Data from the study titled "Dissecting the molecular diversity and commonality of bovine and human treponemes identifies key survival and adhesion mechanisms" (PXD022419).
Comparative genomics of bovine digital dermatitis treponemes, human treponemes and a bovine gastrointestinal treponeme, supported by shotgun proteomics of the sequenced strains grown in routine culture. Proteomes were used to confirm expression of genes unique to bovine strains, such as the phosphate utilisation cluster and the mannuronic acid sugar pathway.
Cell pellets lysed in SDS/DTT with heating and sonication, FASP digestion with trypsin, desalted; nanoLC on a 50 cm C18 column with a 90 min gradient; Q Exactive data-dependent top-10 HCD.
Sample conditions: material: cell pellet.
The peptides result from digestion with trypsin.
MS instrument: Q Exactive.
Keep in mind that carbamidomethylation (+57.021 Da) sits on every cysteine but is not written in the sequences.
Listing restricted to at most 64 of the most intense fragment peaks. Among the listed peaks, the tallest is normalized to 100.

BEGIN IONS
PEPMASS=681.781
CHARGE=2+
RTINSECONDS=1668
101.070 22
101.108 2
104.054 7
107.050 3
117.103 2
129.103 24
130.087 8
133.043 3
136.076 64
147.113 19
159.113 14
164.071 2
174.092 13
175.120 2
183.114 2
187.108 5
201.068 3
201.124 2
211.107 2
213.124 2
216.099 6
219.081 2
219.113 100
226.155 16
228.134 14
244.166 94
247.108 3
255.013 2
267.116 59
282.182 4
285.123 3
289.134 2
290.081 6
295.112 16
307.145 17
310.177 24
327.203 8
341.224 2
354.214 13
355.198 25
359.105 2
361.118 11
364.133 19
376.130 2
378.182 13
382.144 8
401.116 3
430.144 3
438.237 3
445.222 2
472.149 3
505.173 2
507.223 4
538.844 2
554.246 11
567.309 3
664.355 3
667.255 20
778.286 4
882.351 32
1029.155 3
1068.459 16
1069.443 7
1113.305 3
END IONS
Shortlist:
1) YMSVSQCEACK, 0.99
Modifications: only the fixed ones | Monoisotopic mass: 1361.5414 Da | Explained intensity: 47% | Cleavages seen: 8 of 10 | Source protein: UvrABC system protein A (uvrA, A0A0B7GW84) | Position in protein: 415-425 | Observed mass: 1361.547 Da | Residues the ladder does not order: Y1-M2, S5-Q6
Interpreted peaks: {"immonium Y": 136.076, "a2": 267.116, "y7": 882.351, "y1-H2O": 129.103, "immonium Q": 101.070, "y5": 667.255, "y1": 147.113, "b3-H2O": 364.133, "y2": 307.145, "b2": 295.112, "y9": 1068.459, "y3": 378.182, "int. CEA": 361.118, "b3": 382.144, "y1-NH3": 130.087, "immonium M": 104.054, "y4": 507.223, "y6-NH3": 778.286, "immonium C(cam)": 133.043, "y2-H2O": 289.134, "int. SQC": 376.130, "int. SQCE": 505.173, "immonium K": 101.108}